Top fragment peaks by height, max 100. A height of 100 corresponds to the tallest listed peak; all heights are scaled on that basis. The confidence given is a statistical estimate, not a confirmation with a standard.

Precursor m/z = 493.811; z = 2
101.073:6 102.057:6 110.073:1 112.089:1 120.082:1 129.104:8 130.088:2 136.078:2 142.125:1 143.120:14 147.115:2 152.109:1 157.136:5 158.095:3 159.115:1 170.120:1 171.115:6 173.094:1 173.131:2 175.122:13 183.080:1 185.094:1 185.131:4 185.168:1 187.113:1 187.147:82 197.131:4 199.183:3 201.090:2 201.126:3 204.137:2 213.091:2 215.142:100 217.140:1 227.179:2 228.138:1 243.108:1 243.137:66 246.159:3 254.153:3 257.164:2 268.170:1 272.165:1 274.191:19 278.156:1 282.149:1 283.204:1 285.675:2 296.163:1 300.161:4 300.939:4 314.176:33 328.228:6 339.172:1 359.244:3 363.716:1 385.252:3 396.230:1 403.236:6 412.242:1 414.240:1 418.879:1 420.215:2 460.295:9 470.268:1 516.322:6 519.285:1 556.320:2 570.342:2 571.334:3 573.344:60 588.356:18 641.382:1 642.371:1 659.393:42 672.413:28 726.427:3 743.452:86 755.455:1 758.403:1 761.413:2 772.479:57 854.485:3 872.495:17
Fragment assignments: 215.142 -> b2; 187.147 -> a2; 772.479 -> y7; 659.393 -> y6; 588.356 -> y5; 175.122 -> y1; 460.295 -> y4; 101.073 -> imm Q; 328.228 -> b3; 157.136 -> internal LA-CO; 197.131 -> b2-H2O; 185.131 -> internal LA; 199.183 -> internal LL-CO; 246.159 -> y2; 359.244 -> y3; 158.095 -> y1-NH3; 571.334 -> y5-NH3; 285.675 -> y5-H2O++; 227.179 -> internal LL; 570.342 -> y5-H2O; 642.371 -> y6-NH3; 641.382 -> y6-H2O; 755.455 -> y7-NH3; 414.240 -> internal LAQT; 112.089 -> imm R-NH3
Top candidate: TLLAQTLAR
Probability: 99%
PTMs: none | Monoisotopic mass: 985.5920 Da | Intensity explained: 46% | Cleavages seen: 7 of 8 | Precursor neutral mass: 985.607 Da | Residues whose order the peaks leave open: T1-L2
Looks chimeric with: LEAVGLEVR/2 at m/z 493.29, with 243.137 -> b2; 274.191 -> y2; 314.176 -> b3; 403.236 -> y3; 470.268 -> b5; 516.322 -> y4; 573.344 -> y5; 672.413 -> y6; 743.452 -> y7; 872.495 -> y8

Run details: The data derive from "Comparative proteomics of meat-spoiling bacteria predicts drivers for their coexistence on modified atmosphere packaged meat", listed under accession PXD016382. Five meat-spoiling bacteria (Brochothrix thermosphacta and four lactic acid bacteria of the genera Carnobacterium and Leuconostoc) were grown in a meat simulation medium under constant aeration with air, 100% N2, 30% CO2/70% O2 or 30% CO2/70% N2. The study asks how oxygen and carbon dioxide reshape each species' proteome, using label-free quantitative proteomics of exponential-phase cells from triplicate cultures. Proteins were proteolysed with trypsin. Fragment spectra were generated by HCD and measured on Q Exactive HF-X.